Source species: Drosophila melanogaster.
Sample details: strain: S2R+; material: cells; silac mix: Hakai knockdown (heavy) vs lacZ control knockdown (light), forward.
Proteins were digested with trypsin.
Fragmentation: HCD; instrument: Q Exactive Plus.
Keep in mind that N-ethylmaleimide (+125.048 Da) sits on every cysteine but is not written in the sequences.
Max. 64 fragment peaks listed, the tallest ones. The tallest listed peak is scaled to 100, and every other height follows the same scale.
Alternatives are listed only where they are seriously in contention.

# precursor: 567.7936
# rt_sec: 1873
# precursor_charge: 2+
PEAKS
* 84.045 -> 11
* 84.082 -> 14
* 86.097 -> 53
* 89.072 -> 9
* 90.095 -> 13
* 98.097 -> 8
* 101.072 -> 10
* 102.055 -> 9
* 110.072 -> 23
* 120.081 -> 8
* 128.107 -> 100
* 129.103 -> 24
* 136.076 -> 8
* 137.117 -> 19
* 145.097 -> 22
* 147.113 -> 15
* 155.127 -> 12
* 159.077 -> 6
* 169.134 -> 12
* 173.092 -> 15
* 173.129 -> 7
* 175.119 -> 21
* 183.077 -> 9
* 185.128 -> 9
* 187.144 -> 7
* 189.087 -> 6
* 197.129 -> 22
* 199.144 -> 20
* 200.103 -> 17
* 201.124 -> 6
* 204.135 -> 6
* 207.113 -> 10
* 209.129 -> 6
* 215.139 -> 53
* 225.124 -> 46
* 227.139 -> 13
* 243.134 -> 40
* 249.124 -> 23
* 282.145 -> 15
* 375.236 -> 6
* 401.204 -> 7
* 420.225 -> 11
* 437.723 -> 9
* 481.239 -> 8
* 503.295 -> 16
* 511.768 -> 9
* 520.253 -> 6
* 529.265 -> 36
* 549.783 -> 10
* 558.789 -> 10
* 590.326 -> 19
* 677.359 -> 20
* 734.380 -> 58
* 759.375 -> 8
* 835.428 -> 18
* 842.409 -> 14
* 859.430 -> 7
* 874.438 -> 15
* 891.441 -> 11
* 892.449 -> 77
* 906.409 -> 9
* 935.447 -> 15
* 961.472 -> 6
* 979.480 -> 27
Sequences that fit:
1. (ac)-LSGTGSSGATVR, probability 75%
2. anything else, probability 25%
Precursor neutral mass: 1133.573 Da
Assigned peaks:
a_1 128.107
y_10 892.449
y_8 734.380
Imm-L/I 86.097
a_2 215.139
b_2-H2O 225.124
b_2 243.134
y_11 979.480
int. AT-CO 145.097
y_1 175.119
y_7 677.359
y_6 590.326
y_9 835.428
y_5 503.295
int. AT 173.092
y_10-H2O 874.438
b_3-H2O 282.145
parent-H2O 2+ 558.789
y_10-H2O 2+ 437.723
y_11-H2O 2+ 481.239
int. TV-CO 173.129
b_4 401.204
int. TV 201.124
int. GT 159.077
y_3 375.236
y_11-H2O 961.472